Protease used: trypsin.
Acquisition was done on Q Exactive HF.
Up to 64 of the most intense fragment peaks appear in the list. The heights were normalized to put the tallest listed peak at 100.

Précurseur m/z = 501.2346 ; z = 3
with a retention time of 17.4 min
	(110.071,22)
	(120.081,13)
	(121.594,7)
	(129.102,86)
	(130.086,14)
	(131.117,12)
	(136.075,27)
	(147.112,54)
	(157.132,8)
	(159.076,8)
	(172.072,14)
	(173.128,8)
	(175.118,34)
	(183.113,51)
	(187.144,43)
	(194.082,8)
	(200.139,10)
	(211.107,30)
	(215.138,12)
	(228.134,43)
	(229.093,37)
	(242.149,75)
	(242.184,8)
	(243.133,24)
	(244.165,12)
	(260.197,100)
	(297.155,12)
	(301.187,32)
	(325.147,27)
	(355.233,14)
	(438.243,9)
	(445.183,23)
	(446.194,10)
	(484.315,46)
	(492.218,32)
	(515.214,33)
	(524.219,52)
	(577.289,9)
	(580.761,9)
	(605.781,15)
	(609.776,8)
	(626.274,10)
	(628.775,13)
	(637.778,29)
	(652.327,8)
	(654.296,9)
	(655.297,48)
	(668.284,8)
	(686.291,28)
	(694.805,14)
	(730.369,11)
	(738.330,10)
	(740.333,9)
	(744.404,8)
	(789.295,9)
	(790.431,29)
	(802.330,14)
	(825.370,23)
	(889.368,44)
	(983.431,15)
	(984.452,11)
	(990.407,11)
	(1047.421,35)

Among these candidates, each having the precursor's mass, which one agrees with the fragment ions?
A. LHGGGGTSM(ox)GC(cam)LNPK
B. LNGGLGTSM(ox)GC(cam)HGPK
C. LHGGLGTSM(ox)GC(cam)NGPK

Answer: B (LNGGLGTSM(ox)GC(cam)HGPK).

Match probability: 99%
Fragment matches:
* 110.071 = imm. H
* 129.102 = y1-H2O
* 130.086 = y1-NH3
* 147.112 = y1
* 159.076 = int. GT
* 172.072 = int. NG
* 200.139 = a2
* 211.107 = b2-NH3
* 228.134 = b2
* 229.093 = int. NGG
* 244.165 = y2
* 301.187 = y3
* 325.147 = b4-NH3
* 438.243 = y4
* 445.183 = y8²⁺
* 492.218 = y10-CH4SO²⁺
* 515.214 = y10-H2O²⁺
* 524.219 = y10²⁺
* 580.761 = y11²⁺
* 605.781 = y13-CH4SO²⁺
* 628.775 = y13-H2O²⁺
* 637.778 = y13²⁺
* 655.297 = y6
* 686.291 = y14-NH3²⁺
* 694.805 = y14²⁺
* 738.330 = y7-CH4SO
* 802.330 = y7
* 825.370 = y8-CH4SO
* 889.368 = y8
* 983.431 = y10-CH4SO
* 990.407 = y9
* 1047.421 = y10